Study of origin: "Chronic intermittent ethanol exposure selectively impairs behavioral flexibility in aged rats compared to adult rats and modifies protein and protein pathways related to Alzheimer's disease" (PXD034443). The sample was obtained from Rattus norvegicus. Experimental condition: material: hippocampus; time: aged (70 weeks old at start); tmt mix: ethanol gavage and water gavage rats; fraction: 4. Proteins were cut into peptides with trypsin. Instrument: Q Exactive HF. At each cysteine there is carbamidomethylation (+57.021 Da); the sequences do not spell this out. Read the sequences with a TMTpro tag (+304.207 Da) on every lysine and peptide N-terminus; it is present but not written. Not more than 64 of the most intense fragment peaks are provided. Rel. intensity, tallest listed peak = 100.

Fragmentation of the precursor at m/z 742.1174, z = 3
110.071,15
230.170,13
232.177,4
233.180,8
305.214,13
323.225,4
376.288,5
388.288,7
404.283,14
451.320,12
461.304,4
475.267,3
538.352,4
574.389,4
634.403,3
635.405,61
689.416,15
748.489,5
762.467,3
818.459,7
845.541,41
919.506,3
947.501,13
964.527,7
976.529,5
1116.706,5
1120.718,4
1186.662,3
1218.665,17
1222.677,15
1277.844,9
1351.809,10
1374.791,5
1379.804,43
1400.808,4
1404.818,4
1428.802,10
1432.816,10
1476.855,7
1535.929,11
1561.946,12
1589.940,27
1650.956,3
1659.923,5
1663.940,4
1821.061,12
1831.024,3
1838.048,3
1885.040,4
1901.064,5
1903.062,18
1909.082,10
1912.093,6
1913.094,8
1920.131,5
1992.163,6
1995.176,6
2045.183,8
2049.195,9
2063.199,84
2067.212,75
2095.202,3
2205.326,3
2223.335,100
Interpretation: VGLDEEKPLPSK
Probability: 0.99
Modifications: only the fixed ones
Chemical formula: C82[13C]21H173N17[15N]6O29
Precursor error: +0.3 ppm
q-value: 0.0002
Measured neutral mass: 2223.330 Da
Order not fixed by the main ion series: none
Explained peaks:
110.071,15 <none>
230.170,13 <none>
232.177,4 <none>
233.180,8 <none>
305.214,13 <whole tag>
323.225,4 <none>
376.288,5 <a1>
388.288,7 <none>
404.283,14 <b1>
451.320,12 <y1>
461.304,4 <b2>
475.267,3 <none>
538.352,4 <y2>
574.389,4 <b3>
634.403,3 <none>
635.405,61 <y3>
689.416,15 <b4>
748.489,5 <y4>
762.467,3 <none>
818.459,7 <b5>
845.541,41 <y5>
919.506,3 <a6>
947.501,13 <b6>
964.527,7 <none>
976.529,5 <none>
1116.706,5 <none>
1120.718,4 <none>
1186.662,3 <none>
1218.665,17 <none>
1222.677,15 <none>
1277.844,9 <y6>
1351.809,10 <a7>
1374.791,5 <none>
1379.804,43 <b7>
1400.808,4 <none>
1404.818,4 <none>
1428.802,10 <none>
1432.816,10 <none>
1476.855,7 <b8>
1535.929,11 <y8>
1561.946,12 <a9>
1589.940,27 <b9>
1650.956,3 <y9>
1659.923,5 <none>
1663.940,4 <none>
1821.061,12 <y11>
1831.024,3 <none>
1838.048,3 <none>
1885.040,4 <none>
1901.064,5 <none>
1903.062,18 <none>
1909.082,10 <none>
1912.093,6 <none>
1913.094,8 <none>
1920.131,5 <none>
1992.163,6 <none>
1995.176,6 <none>
2045.183,8 <none>
2049.195,9 <none>
2063.199,84 <none>
2067.212,75 <none>
2095.202,3 <none>
2205.326,3 <none>
2223.335,100 <none>